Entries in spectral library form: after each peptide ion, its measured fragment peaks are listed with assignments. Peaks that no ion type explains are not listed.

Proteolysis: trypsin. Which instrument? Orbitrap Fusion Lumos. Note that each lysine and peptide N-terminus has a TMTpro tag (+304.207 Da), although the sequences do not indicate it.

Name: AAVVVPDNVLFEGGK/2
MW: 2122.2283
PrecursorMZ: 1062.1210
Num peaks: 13
376.251 361 b1
447.289 360 b2
451.319 119 y1
518.360 106 a3
546.356 726 b3
565.363 543 y3
617.430 131 a4
645.424 896 b4
694.407 182 y4
744.492 999 b5
841.473 311 y5
954.559 192 y6
1379.748 444 y10
Assignment confidence: 0.99

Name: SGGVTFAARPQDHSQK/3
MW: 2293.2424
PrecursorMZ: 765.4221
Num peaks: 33
305.214 207 cleaved tag
341.145 46 PQD internal
364.251 49 a1
392.246 221 b1
449.267 53 b2
451.320 316 y1
459.750 52 y5(2+)
506.289 87 b3
572.307 76 y7(2+)
572.808 77 y7(2+) 13C
576.328 231 b9(2+)
577.361 70 a4
579.378 140 y2
605.358 169 b4
666.410 231 y3
746.397 999 b12(2+)
759.748 556 p-NH3(3+)
803.469 838 y4
814.927 70 b13(2+)
815.430 113 b13(2+) 13C
845.452 89 y12(2+)
845.952 111 y12(2+) 13C
853.472 97 b6
858.441 61 b14(2+)
858.943 81 b14(2+) 13C
922.475 126 b15(2+)
922.970 174 b15(2+) 13C
924.509 142 b7
952.009 158 y15(2+)
1134.622 88 b9-NH3
1143.603 274 y7
1151.645 74 b9
1491.789 290 b12
Assignment confidence: 0.99

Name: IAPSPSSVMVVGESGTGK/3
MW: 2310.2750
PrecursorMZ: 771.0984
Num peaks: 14
305.214 507 cleaved tag
390.303 281 a1
418.298 912 b1
451.319 524 y1
489.333 564 b2
508.343 662 y2
666.411 437 y4
673.419 999 b4
753.442 549 y5
926.527 609 b7-H2O
939.503 648 y7
944.538 299 b7
1043.606 333 b8
1174.647 380 b9
Assignment confidence: 0.99

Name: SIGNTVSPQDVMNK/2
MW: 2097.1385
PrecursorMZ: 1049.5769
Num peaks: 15
305.214 427 cleaved tag
392.246 758 b1
451.321 346 y1
505.330 658 b2
565.362 683 y2
676.393 565 b4
696.402 774 y3
777.445 627 b5
795.475 289 y4
876.511 555 b6
963.542 999 b7
1041.069 616 p-NH3(2+)
1135.611 877 y7
1222.640 613 y8
1304.694 391 y9-NH3
Assignment confidence: 0.99

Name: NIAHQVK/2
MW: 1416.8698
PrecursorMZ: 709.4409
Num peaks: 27
266.125 45 HQ internal
305.213 159 cleaved tag
337.160 36 AHQ internal
365.194 40 HQV internal
391.262 73 a1
408.257 41 y4(2+)
419.257 805 b1
434.752 76 b5(2+)
436.228 38 AHQV internal
451.320 762 y1
504.346 266 a2
532.341 614 b2
550.388 625 y2
575.382 81 a3
603.378 999 b3
678.447 731 y3
700.436 94 p-H2O(2+)
700.929 316 p-NH3(2+)
712.442 270 a4
740.437 847 b4
815.505 783 y4
840.502 169 a5
868.495 764 b5
886.542 477 y5
939.567 73 a6
967.563 556 b6
999.628 198 y6
Assignment confidence: 0.99

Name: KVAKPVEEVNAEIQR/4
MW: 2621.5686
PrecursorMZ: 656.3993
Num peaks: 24
175.119 258 y1
286.151 100 y2-NH3
305.214 129 cleaved tag
369.262 151 b1(2+)
416.261 264 y3
418.796 200 b2(2+)
447.313 404 b4(3+)
454.314 187 b3(2+)
512.687 167 b6(3+)
555.700 139 b7(3+)
598.716 347 b8(3+)
631.739 223 b9(3+)
652.144 230 p-NH3(4+)
652.396 178 p-NH3(4+) 13C
669.751 318 b10(3+)
730.383 268 y6
736.446 174 b12(3+)
736.778 281 b12(3+) 13C
829.451 240 y7
943.537 156 y14(2+)
958.492 286 y8
1087.536 252 y9
1266.631 49 y11-NH3
1283.657 999 y11
Assignment confidence: 0.99